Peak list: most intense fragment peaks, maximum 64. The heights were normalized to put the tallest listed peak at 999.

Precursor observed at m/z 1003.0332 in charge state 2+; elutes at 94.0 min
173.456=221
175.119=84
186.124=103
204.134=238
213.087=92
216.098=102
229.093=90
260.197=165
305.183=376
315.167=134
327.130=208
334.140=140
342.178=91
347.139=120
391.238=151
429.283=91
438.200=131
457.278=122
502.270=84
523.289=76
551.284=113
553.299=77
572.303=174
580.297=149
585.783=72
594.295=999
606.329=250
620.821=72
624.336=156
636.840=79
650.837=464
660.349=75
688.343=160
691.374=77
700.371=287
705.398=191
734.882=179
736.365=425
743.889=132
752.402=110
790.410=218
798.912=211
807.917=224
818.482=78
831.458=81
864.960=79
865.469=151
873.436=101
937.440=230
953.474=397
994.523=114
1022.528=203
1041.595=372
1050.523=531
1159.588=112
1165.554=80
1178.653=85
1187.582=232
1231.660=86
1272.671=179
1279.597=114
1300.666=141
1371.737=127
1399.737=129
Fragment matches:
216.10: int(SQ)
260.20: y2
315.17: int(SNL)
347.14: int(SQM)
391.24: y3
502.27: y4-NH3
585.78: b10-NH3 2+
594.30: b10 2+
606.33: y5
650.84: b11 2+
700.37: b12 2+
705.40: y6
734.88: b13-H2O 2+
736.37: b6
743.89: b13 2+
798.91: b14-H2O 2+
807.92: b14 2+
818.48: y7
873.44: b15 2+
937.44: b8
994.52: p-NH3 2+
1022.53: a9
1050.52: b9
1159.59: a10
1187.58: b10
1272.67: a11
1300.67: b11
1371.74: a12
1399.74: b12
Ranking:
1) RYTSLDSNLHIVSQMLK: 0.99
Mass error: +2.8 ppm
Intensity explained: 56%
Cleavages seen: 9 of 16
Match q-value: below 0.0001
Source protein: N-acetyl sugar amidotransferase (HMPREF0397_1941, D5RFF6)
Protein positions: 271-287
Species: Fusobacterium nucleatum
Measured neutral mass: 2004.052 Da
Stretches of unproven order: R1-D6, S7-N8, L16-K17
Apparently also in the isolation window: KGSAIDFAYPDNPPENLHPIVENAITGK (3+), giving b2 186.12, y2 204.13, y3 305.18, b5 457.28, b6 572.30, b8 790.41, y8 831.46, b9 953.47, y10 1041.60, b11 1165.55, y11 1178.65, b12 1279.60

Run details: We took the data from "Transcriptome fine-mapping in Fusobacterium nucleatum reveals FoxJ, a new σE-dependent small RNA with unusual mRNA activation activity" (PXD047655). This one is from Fusobacterium nucleatum subsp. nucleatum ATCC 23726. Recorded for this sample: strain: ATCC 23726; material: cells; genome: NZ_CP028109.1. Proteolytic enzyme: trypsin. Instrument = Orbitrap Fusion; fragmentation = HCD.